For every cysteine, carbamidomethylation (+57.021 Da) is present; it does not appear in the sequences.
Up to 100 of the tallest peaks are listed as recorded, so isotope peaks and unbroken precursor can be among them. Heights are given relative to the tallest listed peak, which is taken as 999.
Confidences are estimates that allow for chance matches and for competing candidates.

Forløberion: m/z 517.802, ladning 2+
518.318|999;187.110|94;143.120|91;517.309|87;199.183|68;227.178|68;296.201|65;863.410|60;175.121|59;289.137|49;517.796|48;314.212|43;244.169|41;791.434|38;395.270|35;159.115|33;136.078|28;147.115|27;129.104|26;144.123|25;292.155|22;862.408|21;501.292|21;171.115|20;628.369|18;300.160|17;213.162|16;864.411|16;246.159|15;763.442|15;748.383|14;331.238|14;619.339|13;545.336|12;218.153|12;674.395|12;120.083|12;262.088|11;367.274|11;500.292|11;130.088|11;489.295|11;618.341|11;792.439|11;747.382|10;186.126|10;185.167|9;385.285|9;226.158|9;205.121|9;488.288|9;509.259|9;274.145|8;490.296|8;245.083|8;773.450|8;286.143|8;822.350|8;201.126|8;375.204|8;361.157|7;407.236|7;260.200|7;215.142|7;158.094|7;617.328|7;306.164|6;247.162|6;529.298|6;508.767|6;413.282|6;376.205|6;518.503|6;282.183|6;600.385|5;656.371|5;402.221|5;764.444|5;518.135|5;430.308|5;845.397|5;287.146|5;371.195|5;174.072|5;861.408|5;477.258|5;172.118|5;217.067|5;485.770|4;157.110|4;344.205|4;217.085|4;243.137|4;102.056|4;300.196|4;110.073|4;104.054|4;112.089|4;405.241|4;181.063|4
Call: RMQLVYPK
Estimated confidence: 90%
PTMs: none
Chemical formula: C47H79N13O11S
Cleavages seen: 4 of 7
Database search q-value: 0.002
Neutral mass: 1033.589 Da
Order not fixed by the main ion series: R1-L4
Annotated peaks: 147.12 = y1, 244.17 = y2, 407.24 = y3, 529.30 = b4, 628.37 = b5, 791.43 = b6, 129.10 = y1-H2O, 130.09 = y1-NH3, 226.16 = y2-H2O, 763.44 = a6, 104.05 = imm(M), 112.09 = imm(R-NH3), 136.08 = imm(Y), 764.44 = a6 iso1, 792.44 = b6 iso1
Probable second peptide in the scan: GIDEEIEAR, charge 2, m/z 516.26; its peaks: 171.12 = b2, 175.12 = y1, 246.16 = y2, 286.14 = b3, 375.20 = y3, 488.29 = y4, 861.41 = y7

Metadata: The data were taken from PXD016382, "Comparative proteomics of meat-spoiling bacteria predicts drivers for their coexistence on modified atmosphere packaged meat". Sample details: material: bacterial cells; medium: meat simulation medium; time: exponential growth phase. Digestion was done with trypsin. Data were collected with HCD fragmentation on Q Exactive HF-X.